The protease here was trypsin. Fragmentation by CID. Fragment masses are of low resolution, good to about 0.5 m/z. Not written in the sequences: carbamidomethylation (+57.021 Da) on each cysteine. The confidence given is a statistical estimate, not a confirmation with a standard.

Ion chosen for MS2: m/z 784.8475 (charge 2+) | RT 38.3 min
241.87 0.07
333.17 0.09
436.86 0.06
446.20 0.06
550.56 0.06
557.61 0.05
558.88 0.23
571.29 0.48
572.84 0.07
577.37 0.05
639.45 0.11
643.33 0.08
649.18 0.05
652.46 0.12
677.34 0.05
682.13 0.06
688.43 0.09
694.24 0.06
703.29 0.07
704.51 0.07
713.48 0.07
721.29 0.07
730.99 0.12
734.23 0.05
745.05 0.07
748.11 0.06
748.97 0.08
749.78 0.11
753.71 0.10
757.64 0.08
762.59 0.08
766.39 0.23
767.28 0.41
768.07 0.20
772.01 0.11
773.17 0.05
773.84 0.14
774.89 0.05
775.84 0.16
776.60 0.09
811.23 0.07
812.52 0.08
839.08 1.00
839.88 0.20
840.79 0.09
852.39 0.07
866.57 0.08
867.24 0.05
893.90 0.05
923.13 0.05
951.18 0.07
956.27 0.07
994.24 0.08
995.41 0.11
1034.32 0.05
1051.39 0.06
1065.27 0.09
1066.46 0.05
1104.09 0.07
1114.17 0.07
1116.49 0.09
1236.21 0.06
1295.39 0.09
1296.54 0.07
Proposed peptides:
#1 LCTEAQECMLTGR	0.90
Chemical formula: C61H105N19O23S3 | Share of listed intensity explained: 12% | Bonds covered: 7 of 12 | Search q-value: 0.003 | Neutral mass: 1567.680 Da
Marked peaks: [(333.17, "y3"), (446.20, "y4"), (577.37, "y5"), (994.24, "y8"), (1065.27, "y9"), (1295.39, "y11"), (703.29, "b6"), (1236.21, "b10"), (775.84, "p-H2O++"), (1066.46, "y9 M+1"), (1296.54, "y11 M+1")]